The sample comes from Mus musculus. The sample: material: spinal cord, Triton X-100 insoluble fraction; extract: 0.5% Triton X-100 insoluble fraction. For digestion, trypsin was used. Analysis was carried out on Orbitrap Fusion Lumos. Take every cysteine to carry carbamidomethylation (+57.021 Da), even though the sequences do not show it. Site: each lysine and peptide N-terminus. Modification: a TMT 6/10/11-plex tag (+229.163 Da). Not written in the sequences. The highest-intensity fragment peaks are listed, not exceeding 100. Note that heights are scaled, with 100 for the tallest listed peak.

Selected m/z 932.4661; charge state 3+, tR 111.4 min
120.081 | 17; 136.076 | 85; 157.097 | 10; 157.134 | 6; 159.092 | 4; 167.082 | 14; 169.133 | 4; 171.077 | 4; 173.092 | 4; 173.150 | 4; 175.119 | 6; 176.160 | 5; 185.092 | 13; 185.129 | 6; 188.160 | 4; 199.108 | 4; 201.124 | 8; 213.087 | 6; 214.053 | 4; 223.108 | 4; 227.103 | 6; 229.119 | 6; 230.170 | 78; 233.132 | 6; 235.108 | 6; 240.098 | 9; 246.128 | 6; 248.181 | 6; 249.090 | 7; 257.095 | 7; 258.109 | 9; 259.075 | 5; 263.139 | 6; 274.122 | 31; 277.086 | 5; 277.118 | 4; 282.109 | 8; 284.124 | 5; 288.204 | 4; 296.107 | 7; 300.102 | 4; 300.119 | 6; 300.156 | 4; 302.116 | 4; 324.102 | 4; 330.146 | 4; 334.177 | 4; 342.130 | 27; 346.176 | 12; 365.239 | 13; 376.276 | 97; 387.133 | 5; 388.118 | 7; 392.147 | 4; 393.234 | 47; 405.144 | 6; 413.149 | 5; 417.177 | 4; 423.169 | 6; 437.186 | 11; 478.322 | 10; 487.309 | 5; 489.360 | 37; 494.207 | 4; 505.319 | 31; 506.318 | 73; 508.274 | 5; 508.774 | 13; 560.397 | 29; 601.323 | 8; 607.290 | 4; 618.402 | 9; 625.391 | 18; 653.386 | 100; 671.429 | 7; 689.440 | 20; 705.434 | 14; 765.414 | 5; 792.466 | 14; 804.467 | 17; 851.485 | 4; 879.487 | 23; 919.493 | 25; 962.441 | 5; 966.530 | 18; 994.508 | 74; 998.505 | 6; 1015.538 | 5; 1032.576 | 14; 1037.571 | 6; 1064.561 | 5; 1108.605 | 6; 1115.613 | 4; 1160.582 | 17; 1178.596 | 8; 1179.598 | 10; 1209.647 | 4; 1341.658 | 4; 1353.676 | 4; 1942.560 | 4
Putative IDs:
1) YLFPEDPSYSSTM[Oxidation]IDDEALK 99%
PTMs: oxidation on M13
Calculated mass: 2794.3665 Da
Matched intensity: 70%
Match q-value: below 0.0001
Observed mass: 2794.376 Da
Order not fixed by the main ion series: P4-E5, P7-S8, S10-M13
Annotated peaks: immonium F 120.081, immonium Y 136.076, internal PS-CO 157.097, internal AL-CO 157.134, internal PS-H2O 167.082, internal PS 185.092, internal AL 185.129, internal PE-CO 199.108, internal ID-CO 201.124, internal DP 213.087, internal PE 227.103, internal ID 229.119, whole tag 230.170, internal TM[Oxidation] 249.090, internal DPS-H2O 282.109, internal DPS 300.119, internal PED 342.130, a1 365.239, y1 376.276, b1 393.234, a2 478.322, y2 489.360, b2 506.318, y3 560.397, a3 625.391, b3 653.386, y4-H2O 671.429, y4 689.440, y5 804.467, a5 851.485, b5 879.487, y6 919.493, b6 994.508, y7 1032.576, y8-CH4SO 1115.613, b8-H2O 1160.582, b8 1178.596, b8 isotope 1179.598, b9 1341.658